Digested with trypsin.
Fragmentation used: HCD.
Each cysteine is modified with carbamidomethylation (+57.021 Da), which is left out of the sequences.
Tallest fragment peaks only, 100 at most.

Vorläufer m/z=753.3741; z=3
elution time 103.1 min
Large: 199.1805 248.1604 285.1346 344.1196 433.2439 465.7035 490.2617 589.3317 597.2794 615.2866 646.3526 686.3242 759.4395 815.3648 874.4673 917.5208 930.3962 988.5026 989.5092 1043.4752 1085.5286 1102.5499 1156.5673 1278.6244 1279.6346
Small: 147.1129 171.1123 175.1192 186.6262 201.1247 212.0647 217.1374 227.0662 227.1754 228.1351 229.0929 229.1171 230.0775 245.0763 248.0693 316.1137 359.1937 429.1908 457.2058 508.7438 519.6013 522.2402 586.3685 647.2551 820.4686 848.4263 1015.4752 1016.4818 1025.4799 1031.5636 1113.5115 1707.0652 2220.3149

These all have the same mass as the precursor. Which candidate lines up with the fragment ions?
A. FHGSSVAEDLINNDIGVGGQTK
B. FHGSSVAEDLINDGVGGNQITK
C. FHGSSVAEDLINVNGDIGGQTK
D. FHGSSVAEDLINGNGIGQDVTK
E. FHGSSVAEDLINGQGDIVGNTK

A
How many b and y ions does each candidate match? 20 for A, 15 for B, 16 for C, 14 for D and 14 for E.

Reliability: 0.99
Assigned peaks: 147.11 y1 +K, 248.16 y2 +T, 433.24 y4 +GQ, 490.26 y5 +G, 589.33 y6 +V, 646.35 y7 +G, 759.44 y8 +I, 874.47 y9 +D, 988.50 y10 +N, 1102.55 y11 +N, 285.13 b2 +FH, 429.19 b4 +GS, 615.29 b6 +SV, 686.32 b7 +A, 815.36 b8 +E, 930.40 b9 +D, 465.70 b9++, 1043.48 b10 +L, 522.24 b10++, 1156.57 b11 +I, 359.19 y3-NH3, 1085.53 y11-NH3, 597.28 b6-H2O, 1025.48 b10-H2O, 171.11 VA internal, 199.18 LI-CO internal, 201.12 DL-CO internal, 227.07 ED-H2O internal, 227.18 LI internal, 228.14 IN internal, 229.09 NN internal, 229.12 DL internal, 230.08 ND internal, 245.08 ED internal, 316.11 AED internal, 344.12 NND internal, 457.21 INND internal, 989.51 y10 13C